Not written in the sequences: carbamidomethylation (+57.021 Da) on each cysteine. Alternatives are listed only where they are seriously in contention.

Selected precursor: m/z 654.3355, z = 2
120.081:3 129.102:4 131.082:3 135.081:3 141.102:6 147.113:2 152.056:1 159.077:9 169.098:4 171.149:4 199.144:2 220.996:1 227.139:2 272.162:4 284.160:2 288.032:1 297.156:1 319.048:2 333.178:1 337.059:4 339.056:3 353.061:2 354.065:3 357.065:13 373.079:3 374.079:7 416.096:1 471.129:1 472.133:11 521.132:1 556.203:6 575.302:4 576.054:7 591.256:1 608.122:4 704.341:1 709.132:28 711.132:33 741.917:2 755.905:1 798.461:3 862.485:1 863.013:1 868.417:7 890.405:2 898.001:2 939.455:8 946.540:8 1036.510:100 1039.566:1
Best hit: SALPAGW[+31.9898]FIADK
Chance of being right: 0.85
Elemental formula: C61H90N14O18
Calculated mass: 1306.6558 Da
Matched intensity: 49%
Bonds covered: 6 of 11
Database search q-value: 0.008
Source protein: Beta-lactamase (blaTEM-1, Q4AE67)
Position in protein: 221-232
Residues whose order the peaks leave open: S1-A2, G6-I9, A10-D11
Annotation:
  120.081 F immonium
  129.102 y1-H2O
  131.082 a2
  141.102 int(PA-CO)
  147.113 y1
  159.077 b2
  169.098 int(PA)
  272.162 b3
  333.178 y3
  575.302 y10++
  591.256 int(PAGW[+31.9898]F)
  704.341 int(PAGW[+31.9898]FI)
  868.417 y7
  939.455 y8
  1036.510 y9

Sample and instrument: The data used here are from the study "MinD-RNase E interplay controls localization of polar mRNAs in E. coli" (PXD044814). Organism of origin: Escherichia coli. Sample details: strain: chi1488 (minicell-producing); material: minicells (cell poles); extract: anti-GFP pull-down of MS2-GFP-bound RNA, on-bead tryptic digest. Digestion enzyme: trypsin. Recorded on Q Exactive Plus. Charge deconvolution was applied to those fragments whose charge was readable.